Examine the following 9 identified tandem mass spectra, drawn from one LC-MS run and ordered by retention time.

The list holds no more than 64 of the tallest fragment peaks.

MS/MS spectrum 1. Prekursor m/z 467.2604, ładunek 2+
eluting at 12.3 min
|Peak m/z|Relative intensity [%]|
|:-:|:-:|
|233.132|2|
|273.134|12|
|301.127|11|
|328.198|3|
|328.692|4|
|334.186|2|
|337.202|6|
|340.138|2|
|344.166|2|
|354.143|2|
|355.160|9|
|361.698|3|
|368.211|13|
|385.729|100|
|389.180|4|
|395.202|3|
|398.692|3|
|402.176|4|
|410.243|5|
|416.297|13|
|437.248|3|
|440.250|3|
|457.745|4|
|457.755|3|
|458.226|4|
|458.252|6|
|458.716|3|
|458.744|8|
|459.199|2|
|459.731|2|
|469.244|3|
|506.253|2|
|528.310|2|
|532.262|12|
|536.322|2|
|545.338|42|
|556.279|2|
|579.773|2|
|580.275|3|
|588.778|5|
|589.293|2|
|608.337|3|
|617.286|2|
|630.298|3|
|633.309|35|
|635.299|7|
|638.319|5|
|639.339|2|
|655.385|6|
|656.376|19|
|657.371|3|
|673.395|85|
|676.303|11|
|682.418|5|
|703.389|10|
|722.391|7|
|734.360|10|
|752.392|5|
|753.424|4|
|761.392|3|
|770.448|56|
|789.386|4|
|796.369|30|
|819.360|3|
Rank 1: YPQEIKR 0.98
Identified fragments: [(328.198, "y5-H2O^2+"), (328.692, "y5-NH3^2+"), (337.202, "y5^2+"), (355.160, "int. PQE"), (385.729, "y6^2+"), (389.180, "b3"), (416.297, "y3"), (458.252, "prec-H2O^2+"), (458.744, "prec-NH3^2+"), (528.310, "y4-NH3"), (545.338, "y4"), (655.385, "y5-H2O"), (656.376, "y5-NH3"), (673.395, "y5"), (753.424, "y6-NH3"), (770.448, "y6")]

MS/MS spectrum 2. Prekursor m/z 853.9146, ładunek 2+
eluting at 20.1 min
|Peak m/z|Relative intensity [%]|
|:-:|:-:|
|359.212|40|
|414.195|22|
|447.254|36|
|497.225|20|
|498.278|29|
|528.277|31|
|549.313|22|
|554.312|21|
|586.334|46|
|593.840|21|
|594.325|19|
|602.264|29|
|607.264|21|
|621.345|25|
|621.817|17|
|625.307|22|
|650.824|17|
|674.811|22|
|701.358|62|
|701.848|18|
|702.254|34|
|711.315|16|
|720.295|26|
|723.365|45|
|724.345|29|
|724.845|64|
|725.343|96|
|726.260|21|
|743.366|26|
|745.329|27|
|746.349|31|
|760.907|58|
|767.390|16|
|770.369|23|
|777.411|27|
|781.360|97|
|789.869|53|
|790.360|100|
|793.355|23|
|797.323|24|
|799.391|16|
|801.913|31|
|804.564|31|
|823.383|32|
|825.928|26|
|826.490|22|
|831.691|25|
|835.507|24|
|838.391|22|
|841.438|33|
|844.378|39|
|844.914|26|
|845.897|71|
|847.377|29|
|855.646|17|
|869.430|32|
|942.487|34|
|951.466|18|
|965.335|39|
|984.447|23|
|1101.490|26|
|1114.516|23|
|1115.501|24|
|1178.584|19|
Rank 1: KMVHEMIDEFGKDK 0.99
Identified fragments: [(359.212, "b3"), (447.254, "y4"), (594.325, "y5"), (625.307, "b5"), (674.811, "y11^2+"), (723.365, "y6"), (724.345, "y12^2+"), (781.360, "y13-NH3^2+"), (789.869, "y13^2+"), (838.391, "y7"), (841.438, "a7"), (844.914, "prec-H2O^2+"), (869.430, "b7"), (951.466, "y8"), (984.447, "b8")]

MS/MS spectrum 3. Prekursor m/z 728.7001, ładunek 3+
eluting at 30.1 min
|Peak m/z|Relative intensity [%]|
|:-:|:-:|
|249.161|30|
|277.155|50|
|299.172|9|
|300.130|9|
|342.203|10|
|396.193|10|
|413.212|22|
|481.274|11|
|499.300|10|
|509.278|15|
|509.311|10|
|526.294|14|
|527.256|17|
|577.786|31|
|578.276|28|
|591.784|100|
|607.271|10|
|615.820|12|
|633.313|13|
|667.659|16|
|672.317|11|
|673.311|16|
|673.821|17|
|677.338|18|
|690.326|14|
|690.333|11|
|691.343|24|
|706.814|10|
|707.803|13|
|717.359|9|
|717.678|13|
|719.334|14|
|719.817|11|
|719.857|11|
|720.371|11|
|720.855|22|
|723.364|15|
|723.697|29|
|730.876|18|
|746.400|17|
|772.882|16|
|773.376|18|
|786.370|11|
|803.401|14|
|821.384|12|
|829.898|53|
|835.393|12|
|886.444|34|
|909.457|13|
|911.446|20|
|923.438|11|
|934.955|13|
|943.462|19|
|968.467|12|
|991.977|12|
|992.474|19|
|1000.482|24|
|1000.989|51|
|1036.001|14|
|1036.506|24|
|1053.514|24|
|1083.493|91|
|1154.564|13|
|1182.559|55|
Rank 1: LANNVNYNLTASYLNEKDK 0.90
Identified fragments: [(299.172, "b3"), (413.212, "b4"), (633.313, "y5"), (746.400, "y6"), (886.444, "y15^2+"), (909.457, "y7"), (934.955, "y16-NH3^2+"), (943.462, "y16^2+"), (991.977, "y17-NH3^2+"), (992.474, "y17-NH3^2+ 13C"), (1000.482, "y17^2+"), (1000.989, "y17^2+ 13C"), (1036.001, "y18^2+"), (1036.506, "y18^2+ 13C")]

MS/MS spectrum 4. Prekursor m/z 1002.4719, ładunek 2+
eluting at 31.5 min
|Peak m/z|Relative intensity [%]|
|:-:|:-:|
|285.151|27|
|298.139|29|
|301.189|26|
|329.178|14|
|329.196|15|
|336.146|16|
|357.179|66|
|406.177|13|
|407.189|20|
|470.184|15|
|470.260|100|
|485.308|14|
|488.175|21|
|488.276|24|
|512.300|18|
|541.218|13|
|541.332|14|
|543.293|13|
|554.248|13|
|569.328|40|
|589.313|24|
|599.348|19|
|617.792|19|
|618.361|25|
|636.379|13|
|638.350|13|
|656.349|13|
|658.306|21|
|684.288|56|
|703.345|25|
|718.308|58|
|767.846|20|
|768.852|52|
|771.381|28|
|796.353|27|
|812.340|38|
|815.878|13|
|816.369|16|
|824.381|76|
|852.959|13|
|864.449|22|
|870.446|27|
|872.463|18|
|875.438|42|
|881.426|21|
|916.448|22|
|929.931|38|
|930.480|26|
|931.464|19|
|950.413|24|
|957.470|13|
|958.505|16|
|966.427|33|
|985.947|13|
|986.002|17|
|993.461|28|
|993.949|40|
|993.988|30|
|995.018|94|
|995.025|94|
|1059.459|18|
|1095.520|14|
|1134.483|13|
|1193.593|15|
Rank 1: GDAIIVSDVGQHQMFAC(+57.02)R 0.99
Identified fragments: [(285.151, "int. VGQ"), (329.178, "a4"), (357.179, "b4"), (406.177, "y3"), (470.260, "b5"), (541.332, "a6"), (569.328, "b6"), (638.350, "b7-H2O"), (656.349, "b7"), (684.288, "y5"), (718.308, "y12^2+"), (767.846, "y13^2+"), (771.381, "b8"), (812.340, "y6"), (815.878, "y14-NH3^2+"), (824.381, "y14^2+"), (870.446, "b9"), (916.448, "y16^2+"), (993.461, "prec-H2O^2+"), (993.949, "prec-NH3^2+"), (1134.483, "y9")]

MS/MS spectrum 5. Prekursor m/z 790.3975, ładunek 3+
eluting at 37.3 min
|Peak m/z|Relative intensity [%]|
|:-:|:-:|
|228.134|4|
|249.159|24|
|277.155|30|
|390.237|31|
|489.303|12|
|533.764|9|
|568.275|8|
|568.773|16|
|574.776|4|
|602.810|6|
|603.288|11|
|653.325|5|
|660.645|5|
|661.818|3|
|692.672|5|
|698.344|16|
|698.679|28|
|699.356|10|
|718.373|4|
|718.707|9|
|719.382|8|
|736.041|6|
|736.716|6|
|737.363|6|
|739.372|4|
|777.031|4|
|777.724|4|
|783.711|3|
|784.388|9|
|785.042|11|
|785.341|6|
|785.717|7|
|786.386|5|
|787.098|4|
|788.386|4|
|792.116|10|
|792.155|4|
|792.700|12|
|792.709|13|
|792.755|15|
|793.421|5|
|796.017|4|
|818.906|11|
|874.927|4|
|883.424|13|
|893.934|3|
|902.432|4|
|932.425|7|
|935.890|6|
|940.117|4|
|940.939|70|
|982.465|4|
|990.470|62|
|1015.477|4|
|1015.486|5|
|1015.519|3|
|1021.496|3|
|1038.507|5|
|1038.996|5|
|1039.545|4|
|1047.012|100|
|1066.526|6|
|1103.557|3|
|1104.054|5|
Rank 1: YILVDEYQDTNHSQYLIVR 0.90
Identified fragments: [(249.159, "a2"), (277.155, "b2"), (390.237, "b3"), (489.303, "b4"), (698.344, "y17^3+"), (698.679, "y17^3+ 13C"), (736.041, "y18^3+"), (737.363, "y12^2+"), (784.388, "prec-H2O^3+"), (818.906, "y13^2+"), (883.424, "y14^2+"), (932.425, "y15-NH3^2+"), (940.939, "y15^2+"), (990.470, "y16^2+"), (1038.507, "y17-NH3^2+"), (1047.012, "y17^2+"), (1103.557, "y18^2+"), (1104.054, "y18^2+ 13C")]

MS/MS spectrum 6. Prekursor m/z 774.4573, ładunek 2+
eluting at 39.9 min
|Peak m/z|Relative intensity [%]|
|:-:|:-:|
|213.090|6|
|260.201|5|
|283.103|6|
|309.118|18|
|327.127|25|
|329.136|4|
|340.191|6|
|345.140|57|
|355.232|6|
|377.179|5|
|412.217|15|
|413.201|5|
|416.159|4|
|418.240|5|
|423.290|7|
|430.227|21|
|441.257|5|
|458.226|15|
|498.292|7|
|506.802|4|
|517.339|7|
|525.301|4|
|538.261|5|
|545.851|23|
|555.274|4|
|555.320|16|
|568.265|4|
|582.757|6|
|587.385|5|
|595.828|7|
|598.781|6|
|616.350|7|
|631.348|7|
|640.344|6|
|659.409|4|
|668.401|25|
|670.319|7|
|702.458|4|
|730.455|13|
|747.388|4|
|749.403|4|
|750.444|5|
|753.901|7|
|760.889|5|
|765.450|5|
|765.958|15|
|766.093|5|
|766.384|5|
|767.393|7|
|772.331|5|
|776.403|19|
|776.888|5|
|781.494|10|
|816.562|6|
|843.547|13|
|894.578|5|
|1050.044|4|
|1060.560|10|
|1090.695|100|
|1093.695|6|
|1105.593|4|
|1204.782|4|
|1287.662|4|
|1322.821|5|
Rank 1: ETNIPVILIGHITK 0.99
Identified fragments: [(213.090, "b2-H2O"), (327.127, "b3-H2O"), (345.140, "b3"), (430.227, "a4"), (458.226, "b4"), (538.261, "b5-NH3"), (545.851, "y10^2+"), (555.274, "b5"), (555.320, "y5"), (659.409, "y12^2+"), (668.401, "y6"), (765.450, "prec-H2O^2+"), (765.958, "prec-NH3^2+"), (781.494, "y7"), (894.578, "y8"), (1090.695, "y10")]

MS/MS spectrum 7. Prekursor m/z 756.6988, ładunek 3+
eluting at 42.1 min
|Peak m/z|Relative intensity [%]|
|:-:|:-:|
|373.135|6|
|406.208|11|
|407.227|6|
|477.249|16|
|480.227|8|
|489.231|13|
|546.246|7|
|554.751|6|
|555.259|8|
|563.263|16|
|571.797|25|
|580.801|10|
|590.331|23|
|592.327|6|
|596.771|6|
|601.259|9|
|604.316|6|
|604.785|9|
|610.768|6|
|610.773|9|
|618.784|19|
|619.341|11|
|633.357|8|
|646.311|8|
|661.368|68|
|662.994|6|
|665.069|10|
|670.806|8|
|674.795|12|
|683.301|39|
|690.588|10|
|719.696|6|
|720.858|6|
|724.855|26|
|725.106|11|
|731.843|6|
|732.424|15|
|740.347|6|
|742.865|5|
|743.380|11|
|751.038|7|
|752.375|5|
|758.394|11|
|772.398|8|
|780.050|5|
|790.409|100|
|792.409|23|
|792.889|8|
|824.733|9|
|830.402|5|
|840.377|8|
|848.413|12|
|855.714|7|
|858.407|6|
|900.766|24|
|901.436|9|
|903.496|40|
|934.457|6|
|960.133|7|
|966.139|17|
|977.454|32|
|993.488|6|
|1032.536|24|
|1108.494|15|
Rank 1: FLNRTEAEM(+15.99)QEIEALAAGMK 0.90
Identified fragments: [(406.208, "y4"), (477.249, "y5"), (546.246, "b9-NH3^2+"), (554.751, "b9^2+"), (571.797, "y11-H2O^2+"), (580.801, "y11^2+"), (590.331, "y6"), (618.784, "b10^2+"), (661.368, "y7"), (674.795, "b11-NH3^2+"), (683.301, "b11^2+"), (743.380, "b6-H2O"), (751.038, "prec-NH3^3+"), (772.398, "y8-H2O"), (790.409, "y8"), (903.496, "y9"), (1032.536, "y10"), (1108.494, "b9")]

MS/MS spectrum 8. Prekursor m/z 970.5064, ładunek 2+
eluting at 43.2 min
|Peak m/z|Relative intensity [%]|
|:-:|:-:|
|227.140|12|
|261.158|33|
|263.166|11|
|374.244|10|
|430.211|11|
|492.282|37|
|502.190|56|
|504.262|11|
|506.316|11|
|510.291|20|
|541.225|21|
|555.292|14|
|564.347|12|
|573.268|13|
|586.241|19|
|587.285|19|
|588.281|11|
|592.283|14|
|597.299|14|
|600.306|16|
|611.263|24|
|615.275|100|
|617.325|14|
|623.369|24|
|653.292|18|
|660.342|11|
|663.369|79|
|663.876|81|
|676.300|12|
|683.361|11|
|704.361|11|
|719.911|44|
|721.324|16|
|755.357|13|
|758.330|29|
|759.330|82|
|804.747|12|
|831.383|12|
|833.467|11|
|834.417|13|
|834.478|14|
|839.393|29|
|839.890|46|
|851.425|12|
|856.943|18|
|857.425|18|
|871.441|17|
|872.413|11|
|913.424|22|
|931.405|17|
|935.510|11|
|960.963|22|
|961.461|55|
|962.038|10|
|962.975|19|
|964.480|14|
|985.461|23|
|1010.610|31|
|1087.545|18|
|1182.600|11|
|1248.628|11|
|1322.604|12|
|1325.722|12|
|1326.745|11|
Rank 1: GEEWLPSMPLHVLLYR 0.90
Identified fragments: [(502.190, "b4"), (564.347, "y4"), (615.275, "b5"), (663.369, "y11^2+"), (663.876, "y11^2+ 13C"), (719.911, "y12^2+"), (1010.610, "y8"), (1325.722, "y11")]

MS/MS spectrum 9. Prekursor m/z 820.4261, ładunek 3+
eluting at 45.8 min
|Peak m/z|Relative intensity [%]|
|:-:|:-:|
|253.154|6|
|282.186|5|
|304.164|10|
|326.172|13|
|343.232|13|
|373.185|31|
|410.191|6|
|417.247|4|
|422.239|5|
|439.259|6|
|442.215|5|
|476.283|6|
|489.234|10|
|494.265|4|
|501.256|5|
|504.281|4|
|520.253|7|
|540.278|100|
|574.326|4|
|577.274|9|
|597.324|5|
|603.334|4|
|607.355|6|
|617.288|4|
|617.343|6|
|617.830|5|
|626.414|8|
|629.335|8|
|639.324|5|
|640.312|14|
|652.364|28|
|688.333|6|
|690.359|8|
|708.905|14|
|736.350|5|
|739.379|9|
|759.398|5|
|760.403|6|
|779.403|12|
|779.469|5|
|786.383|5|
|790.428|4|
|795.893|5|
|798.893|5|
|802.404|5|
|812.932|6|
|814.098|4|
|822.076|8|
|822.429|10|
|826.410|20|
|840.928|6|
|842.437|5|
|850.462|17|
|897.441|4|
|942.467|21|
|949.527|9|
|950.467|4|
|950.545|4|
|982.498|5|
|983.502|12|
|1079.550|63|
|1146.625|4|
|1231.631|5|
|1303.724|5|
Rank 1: GVFLSFQYPVEIPGVSVTNFMK 0.90
Identified fragments: [(304.164, "b3"), (326.172, "int. PVE"), (417.247, "b4"), (476.283, "a5"), (489.234, "int. YPVE"), (504.281, "b5"), (540.278, "y10^2+"), (640.312, "y5"), (739.379, "y6"), (759.398, "y14^2+"), (779.403, "b7"), (826.410, "y7"), (840.928, "y15^2+"), (942.467, "b8"), (982.498, "y9"), (1079.550, "y10")]

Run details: The sample material stems from Flavobacterium sp. F52. Sample conditions: material: whole cells; medium: minimal A medium with glucose. The protease here was trypsin. The instrument was Orbitrap Fusion.